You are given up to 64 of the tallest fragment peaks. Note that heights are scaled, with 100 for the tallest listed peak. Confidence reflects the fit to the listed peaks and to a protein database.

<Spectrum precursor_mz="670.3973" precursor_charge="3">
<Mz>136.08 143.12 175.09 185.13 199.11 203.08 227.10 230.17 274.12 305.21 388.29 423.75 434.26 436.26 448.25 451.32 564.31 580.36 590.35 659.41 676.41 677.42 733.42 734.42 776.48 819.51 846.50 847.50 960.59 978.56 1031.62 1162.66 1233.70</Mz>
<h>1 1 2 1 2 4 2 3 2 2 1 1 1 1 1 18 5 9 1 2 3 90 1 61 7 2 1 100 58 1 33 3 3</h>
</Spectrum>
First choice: (tmtpro)-MGALGLLAMAVPEK(tmtpro) [0.99]
Formula: C78[13C]14H159N17[15N]4O23S2; Calculated monoisotopic mass: 2008.1710 Da; Mass error: -0.5 ppm; Share of listed intensity explained: 96%; Cleavages seen: 11 of 13; From protein: Short-chain specific acyl-CoA dehydrogenase, mitochondrial (ACADS, A0A9F5IRZ8); Protein positions: 40-53; Protein's organism: Python bivittatus; Measured neutral mass: 2008.170 Da; Order not shown by the fragments: G2-A3, L4-G5
Fragment annotation: y_1 at 451.32, y_2 at 580.36, y_3 at 677.42, y_4 at 776.48, y_6 at 978.56, b_1 at 436.26, b_3 at 564.31, b_5 at 734.42, b_6 at 847.50, b_7 at 960.59, b_8 at 1031.62, b_9 at 1162.66, b_10 at 1233.70, y_3-H2O at 659.41, a_6 at 819.51, internal AM-CO at 175.09, internal AL at 185.13, internal PE-CO at 199.11, internal AM at 203.08, internal PE at 227.10, internal AMA at 274.12, cleaved tag at 305.21

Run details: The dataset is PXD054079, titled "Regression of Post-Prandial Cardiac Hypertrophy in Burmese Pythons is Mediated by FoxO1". The sample comes from Python bivittatus. Sample details: material: heart ventricle tissue; mixed: pooled feeding timepoints (TMT multiplex). Cleavage enzyme: trypsin. Spectra from Q Exactive HF-X. Fragment m/z values are singly charged equivalents where a charge could be assigned, and as recorded otherwise.